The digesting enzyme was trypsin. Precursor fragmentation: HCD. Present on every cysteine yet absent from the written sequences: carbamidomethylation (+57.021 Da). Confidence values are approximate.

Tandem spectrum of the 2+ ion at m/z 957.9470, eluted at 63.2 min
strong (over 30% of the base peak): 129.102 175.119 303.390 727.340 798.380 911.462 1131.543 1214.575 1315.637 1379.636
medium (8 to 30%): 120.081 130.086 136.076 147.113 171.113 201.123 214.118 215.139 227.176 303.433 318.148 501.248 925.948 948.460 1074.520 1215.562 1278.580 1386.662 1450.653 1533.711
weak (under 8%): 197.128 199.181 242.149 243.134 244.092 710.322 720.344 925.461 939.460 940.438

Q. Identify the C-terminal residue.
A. Arginine (R)

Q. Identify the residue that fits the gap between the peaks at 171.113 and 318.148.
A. The two peaks differ by 147.035; this matches methionine (M) with oxidation, residue mass 147.035.

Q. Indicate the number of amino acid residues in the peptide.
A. The peptide has 16 residues.

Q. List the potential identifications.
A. VAM[Oxidation]FATM[Oxidation]GYIAPEYYR [99%]

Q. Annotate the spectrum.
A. Imm-F = 120.081; Imm-Y = 136.076; b2 = 171.113; y1 = 175.119; b3 = 318.148; y3 = 501.248; y5-NH3 = 710.322; y5 = 727.340; y6 = 798.380; y7 = 911.462; prec-CH4SO++ = 925.948; y8 = 1074.520; y9 = 1131.543; y10 = 1278.580; y11-CH4SO = 1315.637; y11 = 1379.636; y12-CH4SO = 1386.662; y12 = 1450.653

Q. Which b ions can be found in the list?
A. b2 and b3.

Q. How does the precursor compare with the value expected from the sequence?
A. The deviation from the calculated m/z of 957.9419 is +5.4 ppm.

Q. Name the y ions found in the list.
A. y1, y3, y5, y6, y7, y8, y9, y10, y11 and y12.

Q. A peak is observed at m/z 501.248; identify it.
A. m/z 501.248 is labelled y3, which refers to the last 3 residues (YYR), charge 1+.